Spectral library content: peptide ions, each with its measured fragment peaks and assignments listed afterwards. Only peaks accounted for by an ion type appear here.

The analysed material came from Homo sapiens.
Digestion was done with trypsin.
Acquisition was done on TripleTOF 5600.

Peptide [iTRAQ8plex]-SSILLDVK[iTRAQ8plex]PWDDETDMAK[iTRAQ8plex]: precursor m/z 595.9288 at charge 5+
- (451.315,100) y1
- (592.359,83) b3
- (522.352,50) y2
- (479.278,48) b2
- (705.445,48) b4
- (305.212,26) tag ion
- (256.146,24) int PW-28
- (564.364,24) a3
- (399.166,23) int PWD
- (574.348,21) b3-18
- (284.141,20) int PW
- (647.400,19) int DVK[iTRAQ8plex]
- (514.193,16) int PWDD
- (159.092,15) imm W
- (653.395,13) y3
- (933.559,12) b6
- (392.244,10) b1
- (1464.915,10) b8
- (104.053,10) imm M
- (342.204,9) int LLD
- (760.484,8) int LDVK[iTRAQ8plex]
Probability: 99%